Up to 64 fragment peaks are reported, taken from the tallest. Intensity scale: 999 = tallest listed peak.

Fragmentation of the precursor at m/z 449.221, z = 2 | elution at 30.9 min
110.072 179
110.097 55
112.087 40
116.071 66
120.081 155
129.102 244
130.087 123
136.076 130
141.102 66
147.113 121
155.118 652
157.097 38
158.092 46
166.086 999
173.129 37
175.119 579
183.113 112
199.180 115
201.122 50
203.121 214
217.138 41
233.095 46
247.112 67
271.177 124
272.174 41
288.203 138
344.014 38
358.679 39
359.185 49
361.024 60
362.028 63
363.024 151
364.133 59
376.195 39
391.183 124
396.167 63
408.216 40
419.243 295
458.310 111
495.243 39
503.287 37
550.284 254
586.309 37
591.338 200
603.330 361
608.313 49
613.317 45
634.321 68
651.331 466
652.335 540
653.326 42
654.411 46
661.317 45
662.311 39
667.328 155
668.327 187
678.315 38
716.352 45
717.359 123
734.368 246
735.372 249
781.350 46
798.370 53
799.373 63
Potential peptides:
1. VM(+15.99)TMMIR | confident
PTMs: oxidation on M2 | Formula: C36H68N10O10S3 | Theoretical neutral mass: 896.4282 Da | Cleavages seen: 6 of 6 | From protein: Rho GTPase-activating protein 25 (ARHGAP25, P42331) | Species: Homo sapiens | Measured neutral mass: 896.427 Da
Ion assignments:
y1 175.119
y5 651.331
y3 419.243
y4 550.284
y6-CH4SO 734.368
y2 288.203
y2-NH3 271.177
b2-CH4SO 183.113
b2 247.112
int TMM 364.133
y6 798.370
y1-NH3 158.092
R-NH3 immonium 112.087

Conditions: organism=Homo sapiens. Cleavage enzyme: trypsin. Acquired with HCD fragmentation.